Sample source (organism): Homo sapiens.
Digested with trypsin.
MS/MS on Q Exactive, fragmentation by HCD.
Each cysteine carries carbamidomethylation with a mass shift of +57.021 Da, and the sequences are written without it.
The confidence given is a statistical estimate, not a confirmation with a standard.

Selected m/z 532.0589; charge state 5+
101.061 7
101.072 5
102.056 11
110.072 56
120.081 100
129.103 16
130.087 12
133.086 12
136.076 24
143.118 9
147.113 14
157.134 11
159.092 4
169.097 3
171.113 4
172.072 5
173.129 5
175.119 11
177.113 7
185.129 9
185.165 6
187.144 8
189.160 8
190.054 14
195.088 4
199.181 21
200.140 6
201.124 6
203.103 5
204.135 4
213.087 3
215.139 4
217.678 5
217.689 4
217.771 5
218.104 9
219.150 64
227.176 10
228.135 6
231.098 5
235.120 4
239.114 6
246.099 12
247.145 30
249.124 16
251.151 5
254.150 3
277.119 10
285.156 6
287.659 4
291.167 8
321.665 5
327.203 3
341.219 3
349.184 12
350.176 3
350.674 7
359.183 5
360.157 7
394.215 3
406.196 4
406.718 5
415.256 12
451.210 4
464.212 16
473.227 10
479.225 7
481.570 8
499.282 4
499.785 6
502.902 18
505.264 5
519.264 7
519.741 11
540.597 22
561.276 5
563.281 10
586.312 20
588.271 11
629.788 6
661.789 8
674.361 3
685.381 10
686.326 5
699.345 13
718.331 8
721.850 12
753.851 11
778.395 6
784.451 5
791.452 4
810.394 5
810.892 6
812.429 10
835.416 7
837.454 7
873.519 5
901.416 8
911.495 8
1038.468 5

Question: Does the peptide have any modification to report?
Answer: Yes. Mods: oxidation on M13.

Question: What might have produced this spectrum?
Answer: FVFETENGLLALM[Oxidation]HHSNHVDSSR, probability 99%

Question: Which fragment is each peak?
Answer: 102.056 (imm(E)), 110.072 (imm(H)), 120.081 (imm(F)), 143.118 (internal GL-CO), 157.134 (internal LA-CO), 171.113 (internal GL), 172.072 (internal NG), 175.119 (y1), 185.129 (internal LA), 199.181 (internal LL-CO), 203.103 (internal ET-CO), 213.087 (internal ET-H2O), 219.150 (a2), 227.176 (internal LL), 231.098 (internal ET), 247.145 (b2), 249.124 (internal FE-CO), 277.119 (internal FE), 285.156 (internal NGL), 349.184 (y3), 350.674 (y6++), 394.215 (b3), 451.210 (y8++), 464.212 (y4), 479.225 (y12+++), 502.902 (y13+++), 519.741 (y9++), 540.597 (y14+++), 563.281 (y5), 588.271 (y10++), 629.788 (y11-CH4SO++), 661.789 (y11++), 718.331 (y12++), 721.850 (y13-CH4SO++), 753.851 (y13++), 778.395 (y14-CH4SO++), 810.394 (y14++), 810.892 (y14++ M+1), 901.416 (y8), 1038.468 (y9)

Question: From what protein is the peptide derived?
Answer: Ubiquitin carboxyl-terminal hydrolase 24 (USP24, Q9UPU5), residues 2473 to 2495.

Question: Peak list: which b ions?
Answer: b2 and b3.